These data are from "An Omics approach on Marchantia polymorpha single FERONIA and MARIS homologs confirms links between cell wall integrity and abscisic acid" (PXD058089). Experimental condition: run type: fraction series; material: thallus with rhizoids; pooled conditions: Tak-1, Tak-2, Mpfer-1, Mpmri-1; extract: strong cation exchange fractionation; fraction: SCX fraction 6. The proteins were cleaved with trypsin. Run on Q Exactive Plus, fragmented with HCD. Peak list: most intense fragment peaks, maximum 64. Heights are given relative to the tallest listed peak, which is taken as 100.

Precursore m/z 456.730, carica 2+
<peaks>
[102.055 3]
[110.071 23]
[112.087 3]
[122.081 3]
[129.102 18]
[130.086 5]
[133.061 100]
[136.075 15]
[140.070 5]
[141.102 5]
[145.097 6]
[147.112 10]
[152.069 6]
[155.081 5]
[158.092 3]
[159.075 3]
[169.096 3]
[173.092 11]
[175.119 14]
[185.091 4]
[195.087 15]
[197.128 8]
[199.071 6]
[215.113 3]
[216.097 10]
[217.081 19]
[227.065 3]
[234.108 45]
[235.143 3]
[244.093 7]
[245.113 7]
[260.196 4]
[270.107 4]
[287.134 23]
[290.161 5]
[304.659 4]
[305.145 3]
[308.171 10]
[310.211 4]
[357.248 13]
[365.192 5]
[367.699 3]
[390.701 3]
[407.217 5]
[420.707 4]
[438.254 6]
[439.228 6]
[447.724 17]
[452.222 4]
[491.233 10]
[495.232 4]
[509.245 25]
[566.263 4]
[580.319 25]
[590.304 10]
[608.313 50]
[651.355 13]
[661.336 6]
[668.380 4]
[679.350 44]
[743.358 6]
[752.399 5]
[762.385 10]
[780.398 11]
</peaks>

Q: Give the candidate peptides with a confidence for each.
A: HGIGSGVATN
Confidence: confident, 99%
Lower-ranked matches: -

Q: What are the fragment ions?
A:
mz,ion
110.07,H immonium
133.06,y1
145.10,int(AT-CO)
155.08,int(AT-H2O)
173.09,int(AT)
195.09,b2
216.10,y2-H2O
217.08,y2-NH3
234.11,y2
287.13,y3-H2O
290.16,b3-H2O
304.66,b7^2
305.15,y3
308.17,b3
365.19,b4
390.70,b9^2
447.72,p-H2O^2
452.22,b5
491.23,b6-H2O
509.25,b6
580.32,a7
590.30,b7-H2O
608.31,b7
651.36,a8
661.34,b8-H2O
679.35,b8
752.40,a9
762.39,b9-H2O
780.40,b9